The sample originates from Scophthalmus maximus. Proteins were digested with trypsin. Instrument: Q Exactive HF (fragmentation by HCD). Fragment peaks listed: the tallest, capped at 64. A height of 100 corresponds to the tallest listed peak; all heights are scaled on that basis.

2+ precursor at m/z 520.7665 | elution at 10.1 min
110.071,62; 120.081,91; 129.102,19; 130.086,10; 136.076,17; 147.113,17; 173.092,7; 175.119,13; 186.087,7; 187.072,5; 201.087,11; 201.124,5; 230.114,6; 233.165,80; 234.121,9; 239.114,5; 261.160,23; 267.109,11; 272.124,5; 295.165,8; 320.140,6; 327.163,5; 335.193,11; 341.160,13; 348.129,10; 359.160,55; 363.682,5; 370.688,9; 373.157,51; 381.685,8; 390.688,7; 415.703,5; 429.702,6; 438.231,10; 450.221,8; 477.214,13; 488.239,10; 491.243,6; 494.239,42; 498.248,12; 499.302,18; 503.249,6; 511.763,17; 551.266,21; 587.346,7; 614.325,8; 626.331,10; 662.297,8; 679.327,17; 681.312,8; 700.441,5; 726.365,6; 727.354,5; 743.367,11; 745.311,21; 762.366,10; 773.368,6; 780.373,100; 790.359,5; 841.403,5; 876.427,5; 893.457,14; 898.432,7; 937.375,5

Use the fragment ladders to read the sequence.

The precursor appears at m/z 520.7665 with charge 2+; its neutral mass is 1039.518 Da.

y ions, from the C-terminus, starting at water plus a proton (19.018):
y1 147.113: +128.095 = K
y3 335.193: +188.080 = a gap that may be G + M, or S + T (this step gives no order)
y4 450.221: +115.028 = D
y5 551.266: +101.045 = T
y6 679.327: +128.061 = Q
y7 780.373: +101.046 = T
y8 893.457: +113.084 = L/I
The gap from the last y ion to the whole peptide (MH+) is 147.07, which corresponds to F

These steps get as far as FLTQTD[188.080]K, leaving the gaps open. I and L are not distinguished.

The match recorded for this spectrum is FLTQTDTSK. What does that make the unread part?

TS weighs 188.080, for the gap of 188.080.
The peptide's calculated mass is 1039.519 Da.

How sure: 99%
Ions assigned: y1 147.113; y3 335.193; y4 450.221; y5 551.266; y6 679.327; y7 780.373; y7(2+) 390.688; y8 893.457; b2 261.160; y1-H2O 129.102; y1-NH3 130.086; y6-NH3 662.297; y7-H2O 762.366; y7-H2O(2+) 381.685; y8-H2O(2+) 438.231; b7-NH3 790.359; a2 233.165; precursor-H2O(2+) 511.763; int(TQ) 230.114; immonium F 120.081